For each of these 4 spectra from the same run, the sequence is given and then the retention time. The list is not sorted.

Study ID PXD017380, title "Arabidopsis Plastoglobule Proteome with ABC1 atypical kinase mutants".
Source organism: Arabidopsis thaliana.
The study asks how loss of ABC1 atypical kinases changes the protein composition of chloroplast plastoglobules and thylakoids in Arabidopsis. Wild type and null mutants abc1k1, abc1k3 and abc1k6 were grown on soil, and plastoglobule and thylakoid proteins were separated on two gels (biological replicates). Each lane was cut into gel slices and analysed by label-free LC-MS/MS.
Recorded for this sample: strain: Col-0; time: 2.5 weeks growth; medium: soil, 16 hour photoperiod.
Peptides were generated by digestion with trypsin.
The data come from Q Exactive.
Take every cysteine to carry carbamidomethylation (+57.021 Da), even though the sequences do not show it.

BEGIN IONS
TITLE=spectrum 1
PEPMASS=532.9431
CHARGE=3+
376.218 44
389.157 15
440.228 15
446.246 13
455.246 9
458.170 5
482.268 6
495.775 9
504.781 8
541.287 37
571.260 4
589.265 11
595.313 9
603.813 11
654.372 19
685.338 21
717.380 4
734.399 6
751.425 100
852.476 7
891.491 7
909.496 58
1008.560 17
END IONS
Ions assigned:
  440.228 y3 +HQR
  541.287 y4 +T
  654.372 y5 +L
  751.425 y6 +P
  376.218 y6^2
  852.476 y7 +T
  909.496 y8 +G
  455.246 y8^2
  1008.560 y9 +V
  504.781 y9^2
  589.265 b5
  734.399 y6-17
  891.491 y8-18
  446.246 y8-18^2
  495.775 y9-18^2
  458.170 b4-18
  571.260 b5-18
Best match: CEVSLVGTPLTHQR - firm
Elution time: 28.9 minutes

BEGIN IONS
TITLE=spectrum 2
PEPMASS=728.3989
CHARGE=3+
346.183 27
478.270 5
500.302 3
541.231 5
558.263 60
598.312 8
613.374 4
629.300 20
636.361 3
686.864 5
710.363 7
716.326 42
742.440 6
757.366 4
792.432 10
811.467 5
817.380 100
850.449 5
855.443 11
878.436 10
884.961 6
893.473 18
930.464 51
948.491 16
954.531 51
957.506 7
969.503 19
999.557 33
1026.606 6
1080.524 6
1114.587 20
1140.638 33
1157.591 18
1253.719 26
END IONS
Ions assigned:
  346.183 y3 +GNR
  558.263 y5 +PD
  629.300 y6 +A
  716.326 y7 +S
  817.380 y8 +T
  930.464 y9 +L
  1157.591 y11 +NI
  686.864 y13^2 +SK
  893.473 y17^2
  957.506 y18^2 +Q
  811.467 b8
  1140.638 b11 +SKN
  1253.719 b12 +I
  541.231 y5-17
  884.961 y17-17^2
  948.491 y18-18^2
Best match: GIVQSINVSKNILTSAPDGNR - firm
Elution time: 33.6 minutes

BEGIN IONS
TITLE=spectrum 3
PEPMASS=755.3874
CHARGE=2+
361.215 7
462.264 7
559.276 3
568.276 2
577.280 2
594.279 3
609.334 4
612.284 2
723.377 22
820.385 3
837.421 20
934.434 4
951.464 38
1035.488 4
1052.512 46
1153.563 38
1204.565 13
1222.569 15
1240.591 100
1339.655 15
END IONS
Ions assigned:
  361.215 y3 +SVR
  462.264 y4 +T
  609.334 y5 +F
  723.377 y7 +GG
  837.421 y8 +N
  951.464 y9 +N
  1052.512 y10 +T
  1153.563 y11 +T
  577.280 y11^2
  1240.591 y12 +S
  1339.655 y13 +V
  820.385 y8-17
  934.434 y9-17
  1035.488 y10-17
  568.276 y11-18^2
  1222.569 y12-18
  612.284 y12-17^2
Best match: GIVSTTNNGGFTSVR - firm
Elution time: 29.0 minutes

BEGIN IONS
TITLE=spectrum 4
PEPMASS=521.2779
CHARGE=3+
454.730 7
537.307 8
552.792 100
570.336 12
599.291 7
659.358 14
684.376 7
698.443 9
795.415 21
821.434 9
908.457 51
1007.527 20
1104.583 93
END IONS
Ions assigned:
  537.307 y4
  684.376 y5 +F
  821.434 y6 +H
  908.457 y7 +S
  454.730 y7^2
  1007.527 y8 +V
  1104.583 y9 +P
  552.792 y9^2
  659.358 y12^2 +GGV
Best match: IMGGVPVSHFNIYK - firm
Elution time: 32.0 minutes